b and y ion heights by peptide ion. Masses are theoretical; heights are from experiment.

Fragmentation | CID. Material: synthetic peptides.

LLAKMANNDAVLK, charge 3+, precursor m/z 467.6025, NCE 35
147.113  1 y1
227.175  18 b2
260.197  2 y2
298.213  4 b3
330.190  2 y6^2+
359.265  2 y3
371.718  6 b7^2+
422.730  1 y8^2+
430.302  6 y4
486.253  2 b9^2+
488.250  1 y9^2+
521.771  1 b10^2+
545.329  6 y5
552.298  8 y10^2+
571.305  3 b11^2+
587.816  100 y11^2+
644.358  20 y12^2+
659.372  13 y6
742.428  2 b7

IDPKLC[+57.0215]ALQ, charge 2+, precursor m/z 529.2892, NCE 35
229.118  19 b2
260.160  11 y2
331.198  2 y3
399.713  16 b7^2+
415.234  100 y7^2+
454.266  18 b4
456.255  5 b8^2+
472.747  25 y8^2+
491.228  5 y4
567.350  2 b5
604.312  4 y5
727.381  5 b6
798.418  21 b7
829.460  54 y7
911.502  18 b8
944.487  2 y8

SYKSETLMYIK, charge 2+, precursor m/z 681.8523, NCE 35
251.103  2 b2
260.197  4 y2
379.198  5 b3
423.260  8 y3
466.230  7 b4
552.258  2 b9^2+
554.301  9 y4
556.805  94 y9^2+
595.272  7 b5
608.800  2 b10^2+
638.336  11 y10^2+
667.385  8 y5
696.320  2 b6
768.432  16 y6
809.404  5 b7
897.475  22 y7
940.444  9 b8
984.507  100 y8
1103.508  11 b9
1112.602  15 y9
1216.592  13 b10

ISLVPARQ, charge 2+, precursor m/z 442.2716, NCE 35
147.076  2 y1
201.123  6 b2
236.137  3 y4^2+
314.207  9 b3
342.214  2 y6^2+
369.237  2 b7^2+
385.730  22 y7^2+
413.276  48 b4
471.267  100 y4
570.336  14 y5
683.420  15 y6
737.467  3 b7
770.452  3 y7

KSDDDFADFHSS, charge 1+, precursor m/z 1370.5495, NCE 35
446.188  2 b4
477.209  2 y4
561.215  3 b5
592.236  3 y5
663.273  4 y6
708.284  5 b6
779.321  11 b7
810.342  23 y7
894.348  64 b8
925.369  21 y8
1040.396  19 y9
1041.416  36 b9
1155.422  9 y10
1178.475  92 b10
1242.455  21 y11
1265.507  100 b11

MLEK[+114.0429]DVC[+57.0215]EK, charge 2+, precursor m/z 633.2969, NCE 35
245.132  23 b2
276.155  9 y2
374.174  18 b3
436.186  60 y3
446.713  8 y6^2+
495.723  3 b7^2+
511.235  64 y7^2+
535.254  53 y4
567.777  55 y8^2+
616.312  63 b4
650.281  85 y5
731.339  25 b5
830.408  31 b6
892.419  85 y6
990.438  14 b7
1021.462  100 y7
1119.481  21 b8
1134.546  12 y8